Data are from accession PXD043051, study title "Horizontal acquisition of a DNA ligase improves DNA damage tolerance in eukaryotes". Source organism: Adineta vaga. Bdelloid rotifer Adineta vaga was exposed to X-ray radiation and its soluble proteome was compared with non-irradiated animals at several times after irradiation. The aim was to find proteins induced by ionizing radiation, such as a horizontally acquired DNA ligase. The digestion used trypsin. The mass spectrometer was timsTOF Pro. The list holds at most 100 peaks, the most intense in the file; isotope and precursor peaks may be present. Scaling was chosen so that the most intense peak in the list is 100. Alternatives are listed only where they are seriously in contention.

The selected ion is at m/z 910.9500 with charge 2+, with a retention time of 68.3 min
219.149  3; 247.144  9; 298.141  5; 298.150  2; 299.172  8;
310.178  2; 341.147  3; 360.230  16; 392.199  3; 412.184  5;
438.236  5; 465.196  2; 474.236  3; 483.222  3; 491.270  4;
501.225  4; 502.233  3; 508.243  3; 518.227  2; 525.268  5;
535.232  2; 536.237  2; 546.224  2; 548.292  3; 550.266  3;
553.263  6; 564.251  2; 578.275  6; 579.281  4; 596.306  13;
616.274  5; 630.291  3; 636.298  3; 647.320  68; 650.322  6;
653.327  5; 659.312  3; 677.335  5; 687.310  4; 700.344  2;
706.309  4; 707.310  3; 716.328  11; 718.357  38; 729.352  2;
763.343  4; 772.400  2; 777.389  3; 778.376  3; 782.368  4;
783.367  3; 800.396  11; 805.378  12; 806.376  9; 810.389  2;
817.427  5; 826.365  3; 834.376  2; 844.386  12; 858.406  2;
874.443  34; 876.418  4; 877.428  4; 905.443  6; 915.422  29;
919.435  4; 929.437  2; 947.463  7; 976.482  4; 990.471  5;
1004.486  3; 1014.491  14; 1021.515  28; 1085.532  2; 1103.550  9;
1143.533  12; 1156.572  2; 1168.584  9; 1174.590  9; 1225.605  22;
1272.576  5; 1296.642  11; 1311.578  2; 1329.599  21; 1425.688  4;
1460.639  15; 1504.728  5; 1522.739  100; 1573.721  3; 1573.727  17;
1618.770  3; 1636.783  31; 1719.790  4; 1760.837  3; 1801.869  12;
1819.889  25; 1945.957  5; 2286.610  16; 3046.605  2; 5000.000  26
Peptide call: AINPEAGFFGVAPGTNMK
Estimated confidence: very strong, 99%
Mods: none
Monoisotopic mass: 1819.8927 Da
Mass error: -4.0 ppm
Backbone bonds with an ion: 13 of 17
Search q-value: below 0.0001
Order not shown by the fragments: A1-I2, G14-T15, N16-K18
Fragment annotation: 298.141 PEA internal, 299.172 b3, 341.147 NPE internal, 392.199 y3, 412.184 NPEA internal, 502.233 PEAGF internal, 508.243 b5-NH3, 525.268 b5, 550.266 y5, 596.306 b6, 630.291 y6-NH3, 636.298 b7-NH3, 647.320 y6, 653.327 b7, 700.344 y7-H2O, 718.357 y7, 772.400 a8, 800.396 b8, 810.389 y16-NH3²⁺, 817.427 y8, 874.443 y9, 947.463 b9, 1004.486 b10, 1021.515 y10, 1103.550 b11, 1156.572 b12-H2O, 1168.584 y11, 1174.590 b12, 1225.605 y12, 1296.642 y13, 1425.688 y14, 1504.728 y15-H2O, 1522.739 y15, 1618.770 y16-H2O, 1636.783 y16
Probable second peptide in the scan: VFLMGEEVAQYDGAYK/2 at m/z 910.44, with 247.144 b2, 310.178 y2, 360.230 b3, 438.236 y4, 491.270 b4, 548.292 b5, 553.263 y5, 677.335 b6, 716.328 y6, 806.376 b7, 844.386 y7, 905.443 b8, 915.422 y8, 976.482 b9, 1014.491 y9, 1143.533 y10, 1272.576 y11, 1329.599 y12, 1460.639 y13, 1573.721 y14